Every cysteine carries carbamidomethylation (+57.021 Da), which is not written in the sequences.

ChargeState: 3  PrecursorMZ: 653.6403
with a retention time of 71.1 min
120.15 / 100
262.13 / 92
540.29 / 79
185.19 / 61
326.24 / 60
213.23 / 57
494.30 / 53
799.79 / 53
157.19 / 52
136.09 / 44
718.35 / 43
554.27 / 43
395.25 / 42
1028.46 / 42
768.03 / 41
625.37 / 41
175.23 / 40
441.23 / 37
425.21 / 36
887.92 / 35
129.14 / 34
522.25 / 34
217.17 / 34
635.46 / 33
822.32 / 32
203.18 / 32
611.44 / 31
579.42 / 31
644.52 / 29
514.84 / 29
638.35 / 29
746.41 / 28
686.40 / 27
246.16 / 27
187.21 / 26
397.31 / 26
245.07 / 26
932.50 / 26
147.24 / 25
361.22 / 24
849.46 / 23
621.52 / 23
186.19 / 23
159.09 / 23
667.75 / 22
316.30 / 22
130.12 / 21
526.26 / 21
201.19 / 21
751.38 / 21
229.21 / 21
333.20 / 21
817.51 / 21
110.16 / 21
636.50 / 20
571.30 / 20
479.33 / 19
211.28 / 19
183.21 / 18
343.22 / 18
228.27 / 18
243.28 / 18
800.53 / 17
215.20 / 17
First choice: FNVYTIM[+15.9949]DHALGNYER
Conf.: near certain
Molecular formula: C87H127N23O27S | Calculated mass: 1957.8992 Da | Share of listed intensity explained: 35% | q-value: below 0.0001 | Protein: UvsX protein (SPN3US_0216, G5DEV9) | Location: 17-32 | Organism: Salmonella phage | Order not shown by the fragments: F1-N2, M7-H9, G12-E15
Marked peaks:
120.15 / 100 "immonium F"
262.13 / 92 "b2"
540.29 / 79 "unassigned"
185.19 / 61 "unassigned"
326.24 / 60 "unassigned"
213.23 / 57 "unassigned"
494.30 / 53 "unassigned"
799.79 / 53 "y13++"
157.19 / 52 "y1-H2O"
136.09 / 44 "immonium Y"
718.35 / 43 "y12++"
554.27 / 43 "unassigned"
395.25 / 42 "unassigned"
1028.46 / 42 "unassigned"
768.03 / 41 "unassigned"
625.37 / 41 "b5"
175.23 / 40 "y1"
441.23 / 37 "unassigned"
425.21 / 36 "unassigned"
887.92 / 35 "unassigned"
129.14 / 34 "unassigned"
522.25 / 34 "unassigned"
217.17 / 34 "unassigned"
635.46 / 33 "unassigned"
822.32 / 32 "y7"
203.18 / 32 "unassigned"
611.44 / 31 "y10++"
579.42 / 31 "unassigned"
644.52 / 29 "unassigned"
514.84 / 29 "unassigned"
638.35 / 29 "y5"
746.41 / 28 "unassigned"
686.40 / 27 "unassigned"
246.16 / 27 "unassigned"
187.21 / 26 "unassigned"
397.31 / 26 "unassigned"
245.07 / 26 "b2-NH3"
932.50 / 26 "unassigned"
147.24 / 25 "unassigned"
361.22 / 24 "b3"
849.46 / 23 "y14++"
621.52 / 23 "unassigned"
186.19 / 23 "unassigned"
159.09 / 23 "unassigned"
667.75 / 22 "y11++"
316.30 / 22 "unassigned"
130.12 / 21 "unassigned"
526.26 / 21 "unassigned"
201.19 / 21 "unassigned"
751.38 / 21 "y6"
229.21 / 21 "unassigned"
333.20 / 21 "a3"
817.51 / 21 "unassigned"
110.16 / 21 "immonium H"
636.50 / 20 "unassigned"
571.30 / 20 "unassigned"
479.33 / 19 "y12+++"
211.28 / 19 "unassigned"
183.21 / 18 "unassigned"
343.22 / 18 "b3-H2O"
228.27 / 18 "unassigned"
243.28 / 18 "unassigned"
800.53 / 17 "unassigned"
215.20 / 17 "unassigned"

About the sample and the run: The sample was taken from Salmonella phage SPN3US. Recorded for this sample: material: cells; medium: M9CA medium with glucose. The enzyme used for digestion was trypsin. The data come from Orbitrap Fusion Lumos. Fragment m/z values are accurate only to about 0.5.